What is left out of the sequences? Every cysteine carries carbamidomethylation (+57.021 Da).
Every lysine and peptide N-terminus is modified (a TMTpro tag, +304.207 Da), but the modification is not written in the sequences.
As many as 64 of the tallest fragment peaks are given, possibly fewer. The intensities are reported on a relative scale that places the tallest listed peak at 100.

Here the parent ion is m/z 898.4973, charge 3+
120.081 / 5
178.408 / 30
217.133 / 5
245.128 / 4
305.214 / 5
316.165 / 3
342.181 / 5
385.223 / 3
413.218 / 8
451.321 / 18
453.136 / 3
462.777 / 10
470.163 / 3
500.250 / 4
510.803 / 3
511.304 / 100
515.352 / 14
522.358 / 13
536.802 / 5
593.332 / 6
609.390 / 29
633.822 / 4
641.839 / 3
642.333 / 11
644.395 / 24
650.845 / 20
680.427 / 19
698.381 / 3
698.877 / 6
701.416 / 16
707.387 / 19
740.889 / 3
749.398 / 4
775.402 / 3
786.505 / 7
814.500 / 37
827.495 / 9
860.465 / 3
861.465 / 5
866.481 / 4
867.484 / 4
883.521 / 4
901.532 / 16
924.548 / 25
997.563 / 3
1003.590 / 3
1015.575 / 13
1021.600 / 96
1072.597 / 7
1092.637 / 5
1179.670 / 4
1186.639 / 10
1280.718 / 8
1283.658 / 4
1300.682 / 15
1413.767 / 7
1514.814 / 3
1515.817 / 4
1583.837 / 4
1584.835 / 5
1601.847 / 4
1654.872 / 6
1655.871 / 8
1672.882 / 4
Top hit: PLEGLSNGNNITSAPPFASAK (prob. 0.99)
Modified residues: only the fixed ones
Chemical formula: C107[13C]14H195N27[15N]4O37
Calculated monoisotopic mass: 2692.4681 Da
Error: +0.7 ppm
Backbone bonds with an ion: 19 of 20
Source protein: Nuclear pore complex protein Nup50 (NUP50, Q9UKX7)
Residues: 84-104
Organism: Homo sapiens
Observed mass: 2692.470 Da
Residues whose order the peaks leave open: P1-L2
Labelled peaks:
451.321	y1+
522.358	y2+
609.390	y3+
680.427	y4+
827.495	y5+
924.548	y6+
462.777	y6++
1021.600	y7+
511.304	y7++
1092.637	y8+
1179.670	y9+
1280.718	y10+
515.352	b2+
644.395	b3+
701.416	b4+
814.500	b5+
901.532	b6+
1015.575	b7+
1072.597	b8+
1186.639	b9+
1300.682	b10+
1413.767	b11+
1514.814	b12+
1601.847	b13+
1672.882	b14+
1003.590	y7-H2O+
883.521	b6-H2O+
997.563	b7-H2O+
1283.658	b10-NH3+
1583.837	b13-H2O+
1654.872	b14-H2O+
1655.871	b14-NH3+
786.505	a5+
217.133	PF-CO internal
245.128	PF internal
316.165	PFA internal
342.181	PPF internal
413.218	APPF internal
500.250	PPFAS internal
120.081	F immonium
305.214	cleaved tag
1515.817	b12+ M+1
1584.835	b13-H2O+ M+1

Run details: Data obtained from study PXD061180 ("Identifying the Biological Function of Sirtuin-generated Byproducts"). The sample comes from Homo sapiens. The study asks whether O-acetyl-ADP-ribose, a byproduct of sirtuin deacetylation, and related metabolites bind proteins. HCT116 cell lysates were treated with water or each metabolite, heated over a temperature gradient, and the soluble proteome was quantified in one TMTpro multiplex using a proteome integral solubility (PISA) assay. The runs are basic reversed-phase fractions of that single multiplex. The peptides result from digestion with trypsin. Which instrument and fragmentation? Orbitrap Fusion Lumos and HCD.